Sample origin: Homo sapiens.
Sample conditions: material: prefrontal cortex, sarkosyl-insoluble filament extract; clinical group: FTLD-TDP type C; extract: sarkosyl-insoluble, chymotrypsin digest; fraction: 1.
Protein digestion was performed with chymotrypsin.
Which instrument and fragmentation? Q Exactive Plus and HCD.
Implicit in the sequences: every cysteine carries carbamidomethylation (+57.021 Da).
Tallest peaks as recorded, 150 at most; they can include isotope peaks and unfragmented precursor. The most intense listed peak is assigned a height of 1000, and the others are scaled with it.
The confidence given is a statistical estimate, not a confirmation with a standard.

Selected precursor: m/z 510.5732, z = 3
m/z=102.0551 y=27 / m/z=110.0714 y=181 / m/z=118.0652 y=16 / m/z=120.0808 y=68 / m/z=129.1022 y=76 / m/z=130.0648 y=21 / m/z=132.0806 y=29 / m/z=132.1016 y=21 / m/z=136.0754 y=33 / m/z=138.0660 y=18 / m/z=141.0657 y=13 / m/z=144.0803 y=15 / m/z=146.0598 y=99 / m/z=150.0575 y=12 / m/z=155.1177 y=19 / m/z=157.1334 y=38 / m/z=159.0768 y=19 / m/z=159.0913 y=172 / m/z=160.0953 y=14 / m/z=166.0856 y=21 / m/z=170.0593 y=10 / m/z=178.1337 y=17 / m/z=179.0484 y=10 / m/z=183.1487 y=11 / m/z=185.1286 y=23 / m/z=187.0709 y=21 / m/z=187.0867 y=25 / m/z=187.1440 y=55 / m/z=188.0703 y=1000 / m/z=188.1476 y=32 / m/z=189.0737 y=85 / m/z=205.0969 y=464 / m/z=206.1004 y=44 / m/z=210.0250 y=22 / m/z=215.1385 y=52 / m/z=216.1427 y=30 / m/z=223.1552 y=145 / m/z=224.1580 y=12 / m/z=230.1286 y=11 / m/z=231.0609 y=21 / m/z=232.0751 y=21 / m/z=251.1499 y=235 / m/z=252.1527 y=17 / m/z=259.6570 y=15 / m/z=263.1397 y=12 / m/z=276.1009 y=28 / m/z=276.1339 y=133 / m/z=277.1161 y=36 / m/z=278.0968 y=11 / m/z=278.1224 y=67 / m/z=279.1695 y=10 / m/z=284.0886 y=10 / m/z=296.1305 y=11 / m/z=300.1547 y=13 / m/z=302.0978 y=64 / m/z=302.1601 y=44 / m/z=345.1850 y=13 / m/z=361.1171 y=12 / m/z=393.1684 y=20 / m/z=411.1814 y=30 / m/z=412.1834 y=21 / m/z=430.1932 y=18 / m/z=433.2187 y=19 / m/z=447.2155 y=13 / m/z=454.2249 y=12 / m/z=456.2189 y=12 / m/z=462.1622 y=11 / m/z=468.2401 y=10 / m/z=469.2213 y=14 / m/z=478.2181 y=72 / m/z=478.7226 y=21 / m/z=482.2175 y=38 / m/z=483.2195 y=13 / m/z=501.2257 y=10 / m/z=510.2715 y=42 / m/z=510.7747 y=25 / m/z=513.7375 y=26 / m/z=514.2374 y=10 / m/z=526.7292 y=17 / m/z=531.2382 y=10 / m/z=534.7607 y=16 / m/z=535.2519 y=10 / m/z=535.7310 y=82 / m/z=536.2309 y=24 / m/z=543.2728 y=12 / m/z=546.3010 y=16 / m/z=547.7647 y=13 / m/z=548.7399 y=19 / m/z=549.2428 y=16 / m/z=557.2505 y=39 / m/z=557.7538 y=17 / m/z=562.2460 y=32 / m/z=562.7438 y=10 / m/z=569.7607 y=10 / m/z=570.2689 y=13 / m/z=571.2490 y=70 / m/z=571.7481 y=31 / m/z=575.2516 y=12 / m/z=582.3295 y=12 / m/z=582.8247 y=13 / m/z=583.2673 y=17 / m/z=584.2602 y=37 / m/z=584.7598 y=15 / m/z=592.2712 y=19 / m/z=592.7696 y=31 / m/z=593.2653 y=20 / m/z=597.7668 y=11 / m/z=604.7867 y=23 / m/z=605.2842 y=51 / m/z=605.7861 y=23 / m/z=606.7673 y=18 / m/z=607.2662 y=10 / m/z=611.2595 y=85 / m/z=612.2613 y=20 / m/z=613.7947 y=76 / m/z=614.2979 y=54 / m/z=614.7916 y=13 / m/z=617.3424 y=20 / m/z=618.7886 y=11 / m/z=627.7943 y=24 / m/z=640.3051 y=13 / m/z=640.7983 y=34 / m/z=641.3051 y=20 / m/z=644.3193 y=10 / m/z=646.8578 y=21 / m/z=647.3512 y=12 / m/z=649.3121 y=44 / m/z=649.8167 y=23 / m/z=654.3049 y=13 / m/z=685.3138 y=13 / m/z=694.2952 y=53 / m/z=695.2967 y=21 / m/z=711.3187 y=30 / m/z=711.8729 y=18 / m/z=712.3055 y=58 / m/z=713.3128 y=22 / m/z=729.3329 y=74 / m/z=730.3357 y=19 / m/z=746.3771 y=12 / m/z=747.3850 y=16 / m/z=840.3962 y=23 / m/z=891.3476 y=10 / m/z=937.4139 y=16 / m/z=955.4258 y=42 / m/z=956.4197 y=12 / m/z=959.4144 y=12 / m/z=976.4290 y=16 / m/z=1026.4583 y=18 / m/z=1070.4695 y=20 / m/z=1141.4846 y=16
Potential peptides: {"HLCAETKDDALAW": "confident, 99%"}
Error: -0.2 ppm | Bonds covered: 11 of 12 | Protein match: Pleckstrin homology domain-containing family B member 1 (PLEKHB1, Q9UF11) | Organism: Homo sapiens | Precursor neutral mass: 1528.698 Da | Stretches of unproven order: H1-L2
Matched peaks: 102.0551 is immonium E, 110.0714 is immonium H, 157.1334 is internal AL-CO, 159.0768 is internal DA-CO, 159.0913 is immonium W, 160.0953 is immonium W isotope, 185.1286 is internal AL, 187.0709 is internal DA, 187.0867 is y1-H2O, 205.0969 is y1, 206.1004 is y1 isotope, 223.1552 is a2, 224.1580 is a2 isotope, 231.0609 is internal DD, 232.0751 is internal CA, 251.1499 is b2, 252.1527 is b2 isotope, 276.1339 is y2, 300.1547 is internal DAL, 302.0978 is internal DDA, 361.1171 is internal CAE, 393.1684 is b3-H2O, 411.1814 is b3, 430.1932 is internal KDDA, 454.2249 is a4, 462.1622 is internal CAET, 478.2181 is b8++, 478.7226 is b8++ isotope, 482.2175 is b4, 483.2195 is b4 isotope, 526.7292 is b9-H2O++, 535.7310 is b9++, 536.2309 is b9++ isotope, 562.2460 is b10-H2O++, 562.7438 is b10-H2O++ isotope, 571.2490 is b10++, 571.7481 is b10++ isotope, 583.2673 is a5, 611.2595 is b5, 612.2613 is b5 isotope, 618.7886 is b11-H2O++, 627.7943 is b11++, 654.3049 is b12-H2O++, 694.2952 is b6-H2O, 695.2967 is b6-H2O isotope, 712.3055 is b6, 713.3128 is b6 isotope, 840.3962 is b7, 937.4139 is b8-H2O, 955.4258 is b8, 1141.4846 is b10